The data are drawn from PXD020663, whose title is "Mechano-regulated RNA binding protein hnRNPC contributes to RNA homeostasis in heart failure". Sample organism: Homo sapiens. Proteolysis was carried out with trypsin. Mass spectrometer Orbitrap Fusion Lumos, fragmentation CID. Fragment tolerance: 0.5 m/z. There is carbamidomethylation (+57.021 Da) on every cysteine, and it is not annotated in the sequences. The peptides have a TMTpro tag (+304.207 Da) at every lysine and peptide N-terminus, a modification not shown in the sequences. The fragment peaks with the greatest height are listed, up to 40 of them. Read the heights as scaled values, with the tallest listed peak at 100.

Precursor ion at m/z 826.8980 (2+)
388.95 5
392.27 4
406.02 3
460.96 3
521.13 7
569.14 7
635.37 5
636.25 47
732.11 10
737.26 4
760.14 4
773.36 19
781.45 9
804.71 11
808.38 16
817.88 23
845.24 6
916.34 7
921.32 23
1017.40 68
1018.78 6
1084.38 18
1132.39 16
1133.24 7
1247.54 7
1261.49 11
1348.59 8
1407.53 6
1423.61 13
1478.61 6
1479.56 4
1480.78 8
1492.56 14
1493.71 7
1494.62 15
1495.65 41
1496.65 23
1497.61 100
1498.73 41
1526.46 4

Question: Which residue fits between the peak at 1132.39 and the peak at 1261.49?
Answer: The residue mass of glutamate (E) is 129.04, which matches the gap of 129.10.

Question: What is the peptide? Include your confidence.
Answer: SEDTALYYCAR
How sure: 99%

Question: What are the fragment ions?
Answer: {"388.95": "y(3)-NH3", "392.27": "b(1)", "406.02": "y(3)", "521.13": "b(2)", "569.14": "y(4)", "636.25": "b(3)", "732.11": "y(5)", "737.26": "b(4)", "808.38": "b(5)", "817.88": "prec-H2O++", "845.24": "y(6)", "916.34": "y(7)", "921.32": "b(6)", "1017.40": "y(8)", "1084.38": "b(7)", "1132.39": "y(9)", "1133.24": "y(9) isotope", "1247.54": "b(8)", "1261.49": "y(10)", "1407.53": "b(9)", "1478.61": "b(10)", "1479.56": "b(10) isotope"}

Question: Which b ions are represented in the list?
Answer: b1, b2, b3, b4, b5, b6, b7, b8, b9 and b10.

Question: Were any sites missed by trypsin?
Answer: Zero missed sites.

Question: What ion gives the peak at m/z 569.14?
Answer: m/z 569.14 is labelled y(4), which refers to the last 4 residues (YCAR), charge 1+.